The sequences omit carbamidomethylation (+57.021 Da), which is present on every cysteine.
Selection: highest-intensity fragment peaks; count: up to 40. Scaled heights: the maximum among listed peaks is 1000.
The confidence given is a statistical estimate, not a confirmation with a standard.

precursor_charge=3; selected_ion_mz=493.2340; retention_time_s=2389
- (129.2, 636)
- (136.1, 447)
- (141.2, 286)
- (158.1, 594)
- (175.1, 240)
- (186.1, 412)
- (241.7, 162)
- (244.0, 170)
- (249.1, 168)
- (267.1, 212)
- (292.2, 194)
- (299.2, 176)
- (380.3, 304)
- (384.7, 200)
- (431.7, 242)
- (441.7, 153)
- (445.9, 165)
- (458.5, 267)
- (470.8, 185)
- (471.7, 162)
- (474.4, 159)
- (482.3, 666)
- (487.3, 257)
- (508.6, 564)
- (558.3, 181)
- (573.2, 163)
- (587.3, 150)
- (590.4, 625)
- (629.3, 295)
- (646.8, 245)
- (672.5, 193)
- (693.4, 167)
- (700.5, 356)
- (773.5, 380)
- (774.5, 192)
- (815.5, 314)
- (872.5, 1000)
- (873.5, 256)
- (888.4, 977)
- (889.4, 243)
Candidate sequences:
1) NAIYKDAGYCFR (high)
Formula: C66H96N18O19S
Monoisotopic mass: 1476.6820 Da
Matched intensity: 53%
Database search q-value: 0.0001
Neutral mass: 1476.680 Da
Explained peaks:
* 175.1 = y1
* 482.3 = y3
* 241.7 = y3²⁺
* 773.5 = y6
* 888.4 = y7
* 508.6 = y8²⁺
* 646.8 = y10²⁺
* 431.7 = y10³⁺
* 186.1 = b2
* 299.2 = b3
* 815.5 = b8-H2O
* 158.1 = a2
* 590.4 = b5 or y9²⁺
* 487.3 = parent-H2O³⁺
* 136.1 = imm Y
* 774.5 = y6 M+1
* 889.4 = y7 M+1

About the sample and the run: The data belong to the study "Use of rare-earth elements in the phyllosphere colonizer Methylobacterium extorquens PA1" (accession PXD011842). The sample was sourced from Methylorubrum extorquens PA1. The sample: strain: PA1; material: bacterial cells; setting: in planta (Arabidopsis thaliana phyllosphere). Enzyme used for proteolysis: trypsin. Instrument: Orbitrap Fusion; fragmentation: HCD. Low-resolution MS/MS; allow 0.5 m/z on fragment masses.